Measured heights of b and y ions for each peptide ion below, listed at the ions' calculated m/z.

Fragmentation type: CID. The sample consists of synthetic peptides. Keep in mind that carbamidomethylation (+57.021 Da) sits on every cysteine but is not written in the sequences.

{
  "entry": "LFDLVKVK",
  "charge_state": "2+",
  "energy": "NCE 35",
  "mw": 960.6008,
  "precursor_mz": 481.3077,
  "peaks": [[147.113, 3, "y(1)"], [237.176, 2, "y(4)^2"], [246.181, 5, "y(2)"], [261.160, 25, "b(2)"], [293.718, 5, "y(5)^2"], [351.231, 5, "y(6)^2"], [374.276, 14, "y(3)"], [376.187, 27, "b(3)"], [408.255, 2, "b(7)^2"], [424.766, 29, "y(7)^2"], [473.345, 41, "y(4)"], [489.271, 3, "b(4)"], [586.429, 17, "y(5)"], [588.339, 8, "b(5)"], [701.456, 100, "y(6)"], [716.434, 1, "b(6)"], [815.503, 11, "b(7)"], [848.524, 13, "y(7)"]]
}

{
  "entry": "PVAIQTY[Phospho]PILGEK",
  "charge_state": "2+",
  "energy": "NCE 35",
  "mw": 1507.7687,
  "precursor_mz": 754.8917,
  "peaks": [[268.166, 35, "b(3)"], [333.177, 13, "y(3)"], [381.250, 25, "b(4)"], [446.261, 11, "y(4)"], [509.308, 17, "b(5)"], [559.345, 2, "y(5)"], [564.770, 16, "y(9)^2"], [610.356, 5, "b(6)"], [621.312, 5, "y(10)^2"], [656.398, 43, "y(6)"], [706.365, 13, "y(12)^2"], [853.386, 14, "b(7)"], [899.427, 32, "y(7)"], [1000.475, 100, "y(8)"], [1063.522, 9, "b(9)"], [1128.534, 9, "y(9)"], [1176.606, 13, "b(10)"], [1233.628, 2, "b(11)"], [1241.618, 49, "y(10)"], [1312.655, 38, "y(11)"], [1362.671, 5, "b(12)"]]
}

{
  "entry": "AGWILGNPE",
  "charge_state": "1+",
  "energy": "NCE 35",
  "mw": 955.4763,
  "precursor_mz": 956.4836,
  "peaks": [[315.145, 3, "b(3)"], [359.156, 3, "y(3)"], [428.229, 12, "b(4)"], [529.262, 12, "y(5)"], [541.313, 31, "b(5)"], [598.335, 16, "b(6)"], [642.346, 19, "y(6)"], [712.378, 100, "b(7)"], [809.430, 69, "b(8)"], [828.425, 3, "y(7)"]]
}

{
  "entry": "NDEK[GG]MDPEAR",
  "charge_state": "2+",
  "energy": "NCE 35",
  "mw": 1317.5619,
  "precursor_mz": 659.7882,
  "peaks": [[230.077, 6, "b(2)"], [246.156, 7, "y(2)"], [359.120, 9, "b(3)"], [359.663, 2, "y(6)^2"], [375.199, 3, "y(3)"], [472.251, 100, "y(4)"], [480.732, 7, "y(7)^2"], [537.214, 1, "b(8)^2"], [545.253, 20, "y(8)^2"], [572.732, 2, "b(9)^2"], [587.278, 42, "y(5)"], [601.258, 19, "b(4)"], [602.767, 44, "y(9)^2"], [718.319, 51, "y(6)"], [732.298, 15, "b(5)"], [847.325, 43, "b(6)"], [960.457, 20, "y(7)"], [1073.420, 3, "b(8)"], [1089.499, 3, "y(8)"], [1144.458, 6, "b(9)"]]
}

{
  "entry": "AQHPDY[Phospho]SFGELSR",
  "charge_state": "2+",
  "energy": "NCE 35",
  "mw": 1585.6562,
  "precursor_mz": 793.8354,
  "peaks": [[262.151, 2, "y(2)"], [337.162, 22, "b(3)"], [375.235, 5, "y(3)"], [504.278, 3, "y(4)"], [513.689, 1, "b(8)^2"], [542.200, 4, "b(9)^2"], [549.242, 9, "b(5)"], [561.299, 9, "y(5)"], [577.232, 2, "y(9)^2"], [606.721, 2, "b(10)^2"], [625.758, 21, "y(10)^2"], [663.264, 2, "b(11)^2"], [694.288, 70, "y(11)^2"], [708.367, 8, "y(6)"], [758.317, 5, "y(12)^2"], [879.303, 32, "b(7)"], [1026.372, 3, "b(8)"], [1038.429, 14, "y(8)"], [1083.393, 2, "b(9)"], [1153.456, 11, "y(9)"], [1212.436, 6, "b(10)"], [1250.509, 100, "y(10)"], [1325.520, 3, "b(11)"], [1387.568, 4, "y(11)"], [1412.552, 3, "b(12)"]]
}

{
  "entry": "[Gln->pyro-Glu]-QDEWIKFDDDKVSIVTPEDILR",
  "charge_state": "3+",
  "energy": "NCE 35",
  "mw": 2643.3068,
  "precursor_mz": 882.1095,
  "peaks": [[356.109, 2, "b(3)"], [371.708, 1, "y(6)^2"], [401.287, 8, "y(3)"], [516.314, 4, "y(4)"], [542.188, 49, "b(4)"], [621.359, 4, "y(11)^2"], [645.357, 2, "y(5)"], [655.272, 19, "b(5)"], [685.406, 7, "y(12)^2"], [702.309, 3, "b(11)^2"], [742.409, 93, "y(6)"], [751.844, 24, "b(12)^2"], [783.367, 1, "b(6)"], [795.360, 9, "b(13)^2"], [800.433, 9, "y(14)^2"], [843.457, 100, "y(7)"], [851.902, 8, "b(14)^2"], [857.947, 3, "y(15)^2"], [901.436, 6, "b(15)^2"], [930.436, 9, "b(7)"], [931.481, 17, "y(16)^2"], [942.525, 82, "y(8)"], [951.960, 5, "b(16)^2"], [995.528, 16, "y(17)^2"], [1000.486, 1, "b(17)^2"], [1045.463, 13, "b(8)"], [1052.070, 4, "y(18)^2"], [1055.609, 17, "y(9)"], [1122.521, 7, "b(19)^2"], [1142.642, 56, "y(10)"], [1145.110, 12, "y(19)^2"], [1160.490, 20, "b(9)"], [1241.710, 11, "y(11)"], [1275.516, 18, "b(10)"], [1403.611, 9, "b(11)"], [1484.832, 1, "y(13)"], [1502.680, 1, "b(12)"]]
}

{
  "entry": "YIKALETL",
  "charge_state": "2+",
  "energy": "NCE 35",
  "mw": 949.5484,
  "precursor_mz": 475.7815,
  "peaks": [[233.150, 22, "y(2)"], [277.155, 34, "b(2)"], [359.710, 2, "b(6)^2"], [362.192, 10, "y(3)"], [405.250, 5, "b(3)"], [410.234, 19, "b(7)^2"], [546.313, 6, "y(5)"], [589.371, 19, "b(5)"], [674.408, 100, "y(6)"], [718.413, 34, "b(6)"], [787.492, 2, "y(7)"], [819.461, 32, "b(7)"]]
}

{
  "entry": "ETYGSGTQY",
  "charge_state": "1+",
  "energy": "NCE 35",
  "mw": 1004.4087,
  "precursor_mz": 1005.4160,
  "peaks": [[310.140, 6, "y(2)"], [394.161, 2, "b(3)"], [411.187, 6, "y(3)"], [451.182, 3, "b(4)"], [468.209, 6, "y(4)"], [538.214, 8, "b(5)"], [555.241, 16, "y(5)"], [595.236, 10, "b(6)"], [612.262, 65, "y(6)"], [696.284, 26, "b(7)"], [775.326, 100, "y(7)"], [824.342, 81, "b(8)"], [876.373, 3, "y(8)"]]
}

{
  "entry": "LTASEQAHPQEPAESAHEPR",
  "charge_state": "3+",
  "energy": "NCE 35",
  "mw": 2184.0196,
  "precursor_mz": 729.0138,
  "peaks": [[215.139, 2, "b(2)"], [269.640, 1, "y(4)^2"], [272.172, 16, "y(2)"], [348.675, 2, "y(6)^2"], [373.208, 1, "b(4)"], [401.214, 2, "y(3)"], [497.241, 15, "y(9)^2"], [502.251, 2, "b(5)"], [538.273, 7, "y(4)"], [561.762, 1, "y(10)^2"], [596.783, 2, "b(11)^2"], [609.310, 3, "y(5)"], [625.792, 1, "y(11)^2"], [630.309, 3, "b(6)"], [674.318, 34, "y(12)^2"], [680.828, 2, "b(13)^2"], [696.342, 8, "y(6)"], [701.346, 4, "b(7)"], [742.847, 9, "y(13)^2"], [778.366, 10, "y(14)^2"], [824.384, 1, "b(16)^2"], [825.385, 4, "y(7)"], [838.405, 12, "b(8)"], [842.395, 10, "y(15)^2"], [892.914, 3, "b(17)^2"], [896.422, 2, "y(8)"], [906.917, 14, "y(16)^2"], [950.433, 41, "y(17)^2"], [957.435, 35, "b(18)^2"], [985.951, 100, "y(18)^2"], [993.475, 10, "y(9)"], [1036.475, 19, "y(19)^2"], [1063.517, 1, "b(10)"], [1122.517, 2, "y(10)"], [1192.559, 5, "b(11)"], [1347.629, 4, "y(12)"]]
}

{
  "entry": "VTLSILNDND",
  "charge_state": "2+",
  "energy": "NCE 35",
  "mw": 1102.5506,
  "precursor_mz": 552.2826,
  "peaks": [[201.123, 8, "b(2)"], [248.088, 3, "y(2)"], [363.115, 15, "y(3)"], [401.239, 16, "b(4)"], [477.158, 100, "y(4)"], [514.324, 54, "b(5)"], [590.242, 95, "y(5)"], [627.408, 54, "b(6)"], [703.326, 11, "y(6)"], [741.451, 19, "b(7)"], [790.358, 8, "y(7)"], [856.477, 26, "b(8)"], [903.442, 8, "y(8)"], [970.520, 9, "b(9)"]]
}

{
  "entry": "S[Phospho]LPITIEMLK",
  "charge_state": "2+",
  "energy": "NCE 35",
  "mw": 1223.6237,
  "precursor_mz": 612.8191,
  "peaks": [[260.197, 3, "y(2)"], [281.090, 5, "b(2)"], [367.709, 2, "y(6)^2"], [378.142, 1, "b(3)"], [391.237, 6, "y(3)"], [424.252, 2, "y(7)^2"], [472.778, 100, "y(8)^2"], [491.227, 5, "b(4)"], [520.280, 20, "y(4)"], [529.320, 4, "y(9)^2"], [592.274, 7, "b(5)"], [633.364, 7, "y(5)"], [705.358, 2, "b(6)"], [734.412, 15, "y(6)"], [834.401, 1, "b(7)"], [847.496, 3, "y(7)"], [944.549, 41, "y(8)"], [965.441, 1, "b(8)"], [1078.525, 2, "b(9)"]]
}